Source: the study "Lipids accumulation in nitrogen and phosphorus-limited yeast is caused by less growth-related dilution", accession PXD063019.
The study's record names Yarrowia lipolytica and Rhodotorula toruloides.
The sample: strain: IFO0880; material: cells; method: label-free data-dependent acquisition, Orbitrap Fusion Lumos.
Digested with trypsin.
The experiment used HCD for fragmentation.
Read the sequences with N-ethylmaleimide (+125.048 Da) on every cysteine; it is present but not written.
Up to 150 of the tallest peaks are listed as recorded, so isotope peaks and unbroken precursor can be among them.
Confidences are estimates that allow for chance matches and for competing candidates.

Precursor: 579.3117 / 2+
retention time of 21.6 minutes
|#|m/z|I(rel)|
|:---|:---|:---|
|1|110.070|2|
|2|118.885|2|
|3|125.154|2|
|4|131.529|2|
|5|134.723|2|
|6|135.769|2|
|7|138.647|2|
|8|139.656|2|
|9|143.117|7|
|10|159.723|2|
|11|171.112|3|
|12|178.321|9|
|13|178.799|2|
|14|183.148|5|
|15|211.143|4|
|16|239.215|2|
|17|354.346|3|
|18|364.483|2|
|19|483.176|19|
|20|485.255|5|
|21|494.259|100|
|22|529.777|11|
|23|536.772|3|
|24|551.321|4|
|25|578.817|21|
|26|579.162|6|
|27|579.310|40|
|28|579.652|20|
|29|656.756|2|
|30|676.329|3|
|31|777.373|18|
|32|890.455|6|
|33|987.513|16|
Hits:
1) VAPLTDEERK [99%]
Theoretical neutral mass: 1156.6088 Da; Precursor mass error: +0.0 ppm; Share of listed intensity explained: 66%; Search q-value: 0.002
Peak labels:
676.329: y5
777.373: y6
890.455: y7
987.513: y8
494.259: y8(2+)
529.777: y9(2+)
171.112: b2
485.255: y8-H2O(2+)
143.117: a2
579.310: prec(2+)
183.148: PL-CO internal
211.143: PL internal